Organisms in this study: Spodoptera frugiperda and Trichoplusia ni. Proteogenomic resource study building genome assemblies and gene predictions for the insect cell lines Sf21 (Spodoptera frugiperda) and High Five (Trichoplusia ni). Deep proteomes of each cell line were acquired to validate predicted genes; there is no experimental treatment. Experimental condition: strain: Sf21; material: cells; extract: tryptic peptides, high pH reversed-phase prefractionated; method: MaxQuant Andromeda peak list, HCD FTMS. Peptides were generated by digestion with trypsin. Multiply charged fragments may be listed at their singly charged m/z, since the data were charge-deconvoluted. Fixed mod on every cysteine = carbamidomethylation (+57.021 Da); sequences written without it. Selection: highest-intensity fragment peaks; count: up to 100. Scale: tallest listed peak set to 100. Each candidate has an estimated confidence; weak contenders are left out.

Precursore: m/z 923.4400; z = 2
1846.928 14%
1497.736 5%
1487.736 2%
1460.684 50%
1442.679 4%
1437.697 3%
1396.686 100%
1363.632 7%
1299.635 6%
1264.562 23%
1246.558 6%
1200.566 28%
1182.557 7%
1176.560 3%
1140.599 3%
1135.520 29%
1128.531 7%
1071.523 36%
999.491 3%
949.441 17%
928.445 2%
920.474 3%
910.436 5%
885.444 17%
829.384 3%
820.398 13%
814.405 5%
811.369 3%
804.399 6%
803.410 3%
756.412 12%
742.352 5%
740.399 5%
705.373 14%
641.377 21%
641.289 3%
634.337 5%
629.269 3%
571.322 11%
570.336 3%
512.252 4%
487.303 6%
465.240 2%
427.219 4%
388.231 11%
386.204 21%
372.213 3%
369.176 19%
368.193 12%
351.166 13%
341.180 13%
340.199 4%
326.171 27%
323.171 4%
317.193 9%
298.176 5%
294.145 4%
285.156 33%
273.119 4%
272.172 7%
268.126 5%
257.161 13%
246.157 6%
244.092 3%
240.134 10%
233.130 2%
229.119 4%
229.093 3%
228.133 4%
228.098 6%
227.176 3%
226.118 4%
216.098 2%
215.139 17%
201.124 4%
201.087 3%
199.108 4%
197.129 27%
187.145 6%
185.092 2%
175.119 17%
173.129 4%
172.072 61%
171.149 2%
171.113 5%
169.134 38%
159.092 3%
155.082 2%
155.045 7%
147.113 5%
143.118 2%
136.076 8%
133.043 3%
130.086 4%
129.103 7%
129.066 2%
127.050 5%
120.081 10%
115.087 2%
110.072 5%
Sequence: GNLTPVEWEDAM[+15.9949]VAAAR - 0.99
Modifications: oxidation on M12 | Mass error: -3.9 ppm | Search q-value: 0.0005 | Measured neutral mass: 1844.865 Da
Annotated peaks: y1 +R 175.119, y2 +A 246.157, y3 +A 317.193, y4 +A 388.231, y5 +V 487.303, y6 +M[+15.9949] 634.337, y7 +A 705.373, y8 +D 820.398, y9 +E 949.441, y10 +W 1135.520, y11 +E 1264.562, y12 +V 1363.632, y13 +P 1460.684, b2 +GN 172.072, b3 +L 285.156, b4 +T 386.204, y6-64 570.336, y7-64 641.377, y9-64 885.444, y10-64 1071.523, y11-64 1200.566, y11-18 1246.558, y12-64 1299.635, y13-64 1396.686, y13-18 1442.679, y14-64 1497.736, b2-17 155.045, b4-18 368.193, b4-17 369.176, a3 257.161, int. TPV 298.176, int. PVE 326.171, int. TPVE 427.219, int. PVEW 512.252, Imm-W 159.092